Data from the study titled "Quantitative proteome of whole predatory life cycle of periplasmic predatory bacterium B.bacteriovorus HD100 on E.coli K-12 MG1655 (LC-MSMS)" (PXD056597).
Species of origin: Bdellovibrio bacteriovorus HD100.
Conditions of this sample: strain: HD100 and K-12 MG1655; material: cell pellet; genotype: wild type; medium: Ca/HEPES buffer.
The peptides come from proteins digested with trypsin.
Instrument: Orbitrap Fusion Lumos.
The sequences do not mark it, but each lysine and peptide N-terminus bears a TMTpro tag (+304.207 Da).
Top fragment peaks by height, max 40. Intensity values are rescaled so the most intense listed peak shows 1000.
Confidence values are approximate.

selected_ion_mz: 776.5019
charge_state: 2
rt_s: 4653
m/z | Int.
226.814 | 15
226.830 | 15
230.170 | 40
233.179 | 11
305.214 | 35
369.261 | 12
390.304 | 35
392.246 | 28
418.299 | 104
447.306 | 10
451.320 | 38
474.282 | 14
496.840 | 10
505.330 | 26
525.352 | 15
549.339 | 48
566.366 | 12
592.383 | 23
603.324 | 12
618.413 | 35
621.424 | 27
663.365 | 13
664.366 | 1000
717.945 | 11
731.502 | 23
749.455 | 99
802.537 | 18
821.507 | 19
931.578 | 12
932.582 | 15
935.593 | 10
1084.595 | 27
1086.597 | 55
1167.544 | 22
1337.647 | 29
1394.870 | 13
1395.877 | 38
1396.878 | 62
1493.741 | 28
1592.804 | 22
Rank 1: SILLAEGIK
How sure: 90%
Alternatives: none
Error: -0.0 ppm | Share of listed intensity explained: 12% | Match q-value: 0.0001 | Neutral mass: 1550.989 Da
Labelled peaks: 451.320: y1+, 621.424: y3+, 821.507: y5+, 392.246: b1+, 505.330: b2+, 618.413: b3+, 731.502: b4+, 802.537: b5+, 931.578: b6+, 305.214: whole tag
Another precursor seems to contribute: KVGVGLGTNYEEWLR (3+), giving 474.282: y3+, 603.324: y4+, 1167.544: y9+, 1337.647: y11+, 1493.741: y13+, 1592.804: y14+